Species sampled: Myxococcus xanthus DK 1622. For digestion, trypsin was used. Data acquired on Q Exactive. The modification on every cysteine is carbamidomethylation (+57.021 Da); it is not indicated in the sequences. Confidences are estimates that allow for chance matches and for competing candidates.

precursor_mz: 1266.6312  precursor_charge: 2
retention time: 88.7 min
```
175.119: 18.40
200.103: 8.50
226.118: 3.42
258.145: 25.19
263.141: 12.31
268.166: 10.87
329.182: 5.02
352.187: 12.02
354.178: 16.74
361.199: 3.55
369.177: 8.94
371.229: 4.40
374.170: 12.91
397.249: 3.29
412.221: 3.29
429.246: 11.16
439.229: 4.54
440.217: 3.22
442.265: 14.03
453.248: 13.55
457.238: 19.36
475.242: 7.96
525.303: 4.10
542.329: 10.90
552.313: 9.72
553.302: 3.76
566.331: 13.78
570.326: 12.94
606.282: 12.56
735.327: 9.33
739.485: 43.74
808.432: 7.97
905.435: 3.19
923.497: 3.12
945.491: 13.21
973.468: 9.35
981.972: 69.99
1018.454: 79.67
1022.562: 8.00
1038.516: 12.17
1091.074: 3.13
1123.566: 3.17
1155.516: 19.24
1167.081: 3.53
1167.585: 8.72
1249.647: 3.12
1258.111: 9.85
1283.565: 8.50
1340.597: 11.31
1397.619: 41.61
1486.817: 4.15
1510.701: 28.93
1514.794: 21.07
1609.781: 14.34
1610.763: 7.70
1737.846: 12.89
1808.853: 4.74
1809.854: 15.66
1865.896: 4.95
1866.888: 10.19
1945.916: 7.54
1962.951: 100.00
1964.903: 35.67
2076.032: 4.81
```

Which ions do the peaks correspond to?
y1+ +R = 175.12, y2+ +W = 361.20, y3+ +N = 475.24, y4+ +M = 606.28, y5+ +E = 735.33, y7+ +PW = 1018.45, y8+ +H = 1155.52, y10+ +GA = 1283.57, y11+ +G = 1340.60, y12+ +G = 1397.62, y13+ +L = 1510.70, y14+ +V = 1609.78, y15+ +Q = 1737.85, y16+ +A = 1808.85, y17+ +G = 1865.90, y18+ +P = 1962.95, y18++ = 981.97, y19+ +L = 2076.03, y19++ = 1038.52, y21++ +GL = 1123.57, y22++ +S = 1167.08, b2+ +AQ = 200.10, b5+ +SGL = 457.24, b6+ +L = 570.33, b10+ = 923.50, b11+ +V = 1022.56, b17+ = 1514.79, y18-NH3+ = 1945.92, y18-NH3++ = 973.47, b5-H2O+ = 439.23, b5-NH3+ = 440.22, b6-H2O+ = 552.31, b6-NH3+ = 553.30, a5+ = 429.25, a6+ = 542.33, a17+ = 1486.82, prec-NH3++ = 1258.11, PGA internal = 226.12, SGL internal = 258.15, LPG internal = 268.17, PGAQ internal = 354.18, SGLL internal = 371.23, PGAQV internal = 453.25, PGAQVL internal = 566.33, y22++ isotope = 1167.59, y17+ isotope = 1866.89

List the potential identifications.
AQSGLLPGAQVLGGGAHPWEMNWR
Assignment confidence: very high
Competing matches: none

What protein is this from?
Peptidase, M20 (Glutamate carboxypeptidase) family (MXAN_6011, Q1CZM7), residues 279 to 302.